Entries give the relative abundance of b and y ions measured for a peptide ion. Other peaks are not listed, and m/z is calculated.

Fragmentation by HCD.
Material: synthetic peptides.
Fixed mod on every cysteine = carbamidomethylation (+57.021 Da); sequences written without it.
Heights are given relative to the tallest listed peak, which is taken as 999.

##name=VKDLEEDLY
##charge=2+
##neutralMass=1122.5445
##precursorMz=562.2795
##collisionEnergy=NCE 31
Mass | relative abundance | assignment
--- | --- | ---
182.08 | 999 | y1
228.17 | 60 | b2
295.17 | 110 | y2
343.20 | 60 | b3
357.69 | 10 | b6^2+
415.20 | 80 | b7^2+
456.28 | 60 | b4
585.32 | 80 | b5
714.37 | 80 | b6
829.39 | 420 | b7
942.48 | 170 | b8
1024.48 | 20 | y8
END

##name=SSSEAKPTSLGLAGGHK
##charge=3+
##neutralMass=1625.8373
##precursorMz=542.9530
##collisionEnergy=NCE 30
Mass | relative abundance | assignment
--- | --- | ---
147.11 | 200 | y1
175.07 | 376 | b2
284.17 | 71 | y2
320.18 | 176 | y7^2+
341.19 | 47 | y3
398.21 | 247 | y4
462.18 | 47 | b5
469.25 | 447 | y5
519.29 | 153 | y11^2+
523.26 | 71 | b11^2+
582.34 | 118 | y6
583.34 | 188 | y12^2+
618.86 | 223 | y13^2+
639.36 | 835 | y7
683.38 | 200 | y14^2+
726.89 | 999 | y15^2+
770.41 | 212 | y16^2+
788.38 | 47 | b8
875.41 | 176 | b9
988.49 | 59 | b10
1037.57 | 447 | y11
1045.52 | 82 | b11
END

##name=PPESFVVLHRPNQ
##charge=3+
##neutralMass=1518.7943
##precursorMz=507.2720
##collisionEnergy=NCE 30
Mass | relative abundance | assignment
--- | --- | ---
147.08 | 602 | y1
195.11 | 32 | b2
261.12 | 32 | y2
324.16 | 95 | b3
326.17 | 365 | y5^2+
358.17 | 159 | y3
382.71 | 222 | y6^2+
411.19 | 79 | b4
432.25 | 95 | y7^2+
481.78 | 32 | y8^2+
503.77 | 32 | b9^2+
514.27 | 365 | y4
555.31 | 63 | y9^2+
558.26 | 285 | b5
581.82 | 174 | b10^2+
598.83 | 174 | y10^2+
630.35 | 48 | b11^2+
651.33 | 999 | y5
657.32 | 619 | b6
663.35 | 143 | y11^2+
687.37 | 127 | b12^2+
711.88 | 983 | y12^2+
756.39 | 396 | b7
764.42 | 555 | y6
863.48 | 285 | y7
869.48 | 95 | b8
962.55 | 79 | y8
1109.62 | 32 | y9
1196.65 | 48 | y10
END

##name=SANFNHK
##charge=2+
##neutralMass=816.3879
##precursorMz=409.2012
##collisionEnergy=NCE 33
Mass | relative abundance | assignment
--- | --- | ---
147.11 | 609 | y1
159.08 | 769 | b2
273.12 | 70 | b3
273.15 | 50 | y4^2+
284.17 | 999 | y2
330.17 | 170 | y5^2+
365.69 | 210 | y6^2+
398.21 | 450 | y3
545.28 | 639 | y4
659.33 | 869 | y5
671.29 | 40 | b6
730.36 | 150 | y6
END

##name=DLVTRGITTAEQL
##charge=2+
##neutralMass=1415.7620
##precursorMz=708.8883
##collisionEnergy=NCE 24
Mass | relative abundance | assignment
--- | --- | ---
132.10 | 162 | y1
229.12 | 297 | b2
260.16 | 567 | y2
328.19 | 108 | b3
389.20 | 81 | y3
460.24 | 108 | y4
514.79 | 108 | b10^2+
561.29 | 81 | y5
579.31 | 297 | b11^2+
585.34 | 108 | b5
642.36 | 54 | b6
643.34 | 351 | b12^2+
662.34 | 216 | y6
755.44 | 675 | b7
856.49 | 378 | b8
957.54 | 378 | b9
1028.57 | 675 | b10
1089.59 | 162 | y10
1157.62 | 999 | b11
1285.67 | 108 | b12
END

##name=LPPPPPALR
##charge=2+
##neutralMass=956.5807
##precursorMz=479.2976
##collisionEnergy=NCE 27
Mass | relative abundance | assignment
--- | --- | ---
211.14 | 220 | b2
277.18 | 30 | y5^2+
308.20 | 30 | b3
325.70 | 140 | y6^2+
374.23 | 370 | y7^2+
422.76 | 529 | y8^2+
553.35 | 60 | y5
650.40 | 190 | y6
747.45 | 999 | y7
844.50 | 20 | y8
END

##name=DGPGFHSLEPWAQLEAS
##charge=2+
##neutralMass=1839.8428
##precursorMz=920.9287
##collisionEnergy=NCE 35
Mass | relative abundance | assignment
--- | --- | ---
106.05 | 90 | y1
177.09 | 90 | y2
270.11 | 110 | b3
306.13 | 50 | y3
327.13 | 20 | b4
419.21 | 40 | y4
470.71 | 10 | b9^2+
474.20 | 30 | b5
519.24 | 240 | b10^2+
547.27 | 40 | y5
611.26 | 180 | b6
612.28 | 310 | b11^2+
647.80 | 609 | b12^2+
698.29 | 110 | b7
711.83 | 310 | b13^2+
768.37 | 240 | b14^2+
811.37 | 180 | b8
832.89 | 30 | b15^2+
901.44 | 50 | y8
940.42 | 999 | b9
1037.47 | 80 | b10
1223.55 | 170 | b11
1294.59 | 230 | b12
1422.64 | 90 | b13
END